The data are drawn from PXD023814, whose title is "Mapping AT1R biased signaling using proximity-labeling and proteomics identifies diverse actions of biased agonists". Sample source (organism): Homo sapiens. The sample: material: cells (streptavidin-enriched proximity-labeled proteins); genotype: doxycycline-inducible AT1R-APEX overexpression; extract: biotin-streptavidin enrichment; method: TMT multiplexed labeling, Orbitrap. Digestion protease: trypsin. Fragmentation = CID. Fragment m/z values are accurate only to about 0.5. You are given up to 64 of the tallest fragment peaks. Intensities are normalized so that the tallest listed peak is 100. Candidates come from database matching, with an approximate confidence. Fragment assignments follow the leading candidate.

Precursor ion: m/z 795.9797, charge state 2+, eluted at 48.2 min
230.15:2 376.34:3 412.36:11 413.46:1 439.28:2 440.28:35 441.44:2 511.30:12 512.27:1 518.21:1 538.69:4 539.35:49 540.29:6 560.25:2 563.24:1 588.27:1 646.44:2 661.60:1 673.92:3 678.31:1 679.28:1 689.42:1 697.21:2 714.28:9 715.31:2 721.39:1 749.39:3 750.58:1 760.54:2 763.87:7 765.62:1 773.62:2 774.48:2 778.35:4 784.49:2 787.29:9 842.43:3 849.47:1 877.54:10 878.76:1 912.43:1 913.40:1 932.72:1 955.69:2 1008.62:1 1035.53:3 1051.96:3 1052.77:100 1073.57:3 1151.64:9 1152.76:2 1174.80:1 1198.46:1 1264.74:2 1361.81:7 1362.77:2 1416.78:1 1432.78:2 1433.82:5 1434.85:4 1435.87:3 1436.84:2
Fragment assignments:
412.36 a_2
440.28 b_2
441.44 b_2 iso1
511.30 a_3
518.21 y_4
539.35 b_3
540.29 b_3 iso1
714.28 y_6
715.31 y_6 iso1
749.39 b_5
750.58 b_5 iso1
787.29 p-H2O^2
842.43 y_7
877.54 b_6
1035.53 y_9-NH3
1052.77 y_9
1073.57 b_8
1151.64 y_10
1152.76 y_10 iso1
1416.78 b_11
Rank 1: (+229.16)-PLVPLQPVTQNR
Assignment confidence: almost certain
Could also be: -
Error: -0.5 ppm | Matched intensity: 75% | Bonds covered: 6 of 11 | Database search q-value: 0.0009 | From protein: Plakophilin-2 (PKP2, Q99959) | Protein positions: 273-284 | Taxon: Homo sapiens | Observed mass: 1589.945 Da | Order not fixed by the main ion series: P1-L2, P4-L5, P7-V8, T9-N11